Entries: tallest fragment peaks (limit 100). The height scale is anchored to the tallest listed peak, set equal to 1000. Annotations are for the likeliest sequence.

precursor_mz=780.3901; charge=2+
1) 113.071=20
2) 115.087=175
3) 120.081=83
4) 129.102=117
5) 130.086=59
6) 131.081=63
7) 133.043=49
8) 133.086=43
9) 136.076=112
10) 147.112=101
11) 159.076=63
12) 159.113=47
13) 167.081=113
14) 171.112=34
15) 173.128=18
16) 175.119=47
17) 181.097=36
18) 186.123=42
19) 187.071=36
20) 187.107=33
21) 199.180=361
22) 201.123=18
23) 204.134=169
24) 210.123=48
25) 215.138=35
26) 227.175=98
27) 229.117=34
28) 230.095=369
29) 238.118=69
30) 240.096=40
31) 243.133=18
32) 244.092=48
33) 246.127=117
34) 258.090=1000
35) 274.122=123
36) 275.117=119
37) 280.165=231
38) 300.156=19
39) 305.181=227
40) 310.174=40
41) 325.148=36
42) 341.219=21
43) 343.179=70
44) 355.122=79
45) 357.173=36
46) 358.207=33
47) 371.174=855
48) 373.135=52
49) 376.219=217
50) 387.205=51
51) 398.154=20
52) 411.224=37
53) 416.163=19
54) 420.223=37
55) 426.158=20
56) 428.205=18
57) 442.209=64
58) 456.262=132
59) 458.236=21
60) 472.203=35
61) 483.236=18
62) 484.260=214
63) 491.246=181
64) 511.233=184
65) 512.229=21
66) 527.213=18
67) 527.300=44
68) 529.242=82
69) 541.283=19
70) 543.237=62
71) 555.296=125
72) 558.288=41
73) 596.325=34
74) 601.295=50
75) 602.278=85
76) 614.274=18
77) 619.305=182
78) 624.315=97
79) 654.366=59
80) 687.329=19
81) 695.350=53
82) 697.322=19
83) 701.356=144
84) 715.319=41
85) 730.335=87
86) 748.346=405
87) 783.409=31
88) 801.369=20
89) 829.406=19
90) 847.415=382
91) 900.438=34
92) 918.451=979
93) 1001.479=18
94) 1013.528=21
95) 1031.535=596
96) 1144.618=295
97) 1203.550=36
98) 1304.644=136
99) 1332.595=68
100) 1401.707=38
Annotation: 147.112 -> y1 | 204.134 -> y2 | 305.181 -> y3 | 376.219 -> y4 | 491.246 -> y5 | 619.305 -> y6 | 748.346 -> y7 | 847.415 -> y8 | 918.451 -> y9 | 1031.535 -> y10 | 1144.618 -> y11 | 1304.644 -> y12 | 1401.707 -> y13 | 701.356 -> y13++ | 159.076 -> b2 | 416.163 -> b4 | 529.242 -> b5 | 129.102 -> y1-H2O | 130.086 -> y1-NH3 | 186.123 -> y2-H2O | 187.107 -> y2-NH3 | 358.207 -> y4-H2O | 601.295 -> y6-H2O | 602.278 -> y6-NH3 | 730.335 -> y7-H2O | 829.406 -> y8-H2O | 900.438 -> y9-H2O | 1013.528 -> y10-H2O | 238.118 -> b3-H2O | 511.233 -> b5-H2O | 624.315 -> b6-H2O | 695.350 -> b7-H2O | 131.081 -> a2 | 171.112 -> internal AV | 187.071 -> internal DA | 199.180 -> internal LI-CO | 201.123 -> internal VE-CO | 227.175 -> internal LI | 229.117 -> internal VE | 230.095 -> internal PC(cam)-CO | 244.092 -> internal QD | 246.127 -> internal C(cam)L-CO | 258.090 -> internal PC(cam) | 274.122 -> internal C(cam)L | 300.156 -> internal AVE | 355.122 -> internal EQD-H2O | 357.173 -> internal VEQ | 371.174 -> internal PC(cam)L | 373.135 -> internal EQD | 387.205 -> internal C(cam)LI | 458.236 -> internal C(cam)LIA | 472.203 -> internal VEQD | 484.260 -> internal PC(cam)LI | 555.296 -> internal PC(cam)LIA | 654.366 -> internal PC(cam)LIAV | 133.043 -> imm C(cam) | 512.229 -> b5-H2O isotope
Possible peptides: {"GTPC(cam)LIAVEQDATGK": 0.99}
Modified residues: carbamidomethylation on C4
Calculated monoisotopic mass: 1558.7661 Da
Precursor error: -0.3 ppm
Intensity explained: 81%
Bonds covered: 13 of 14
Order taken from the database: G1-T2

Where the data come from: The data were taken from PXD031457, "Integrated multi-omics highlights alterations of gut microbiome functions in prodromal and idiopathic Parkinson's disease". Conditions of this sample: organism: human gut metagenome; material: feces. Protein digestion was performed with trypsin. The mass spectrometer used for acquisition was Q Exactive HF.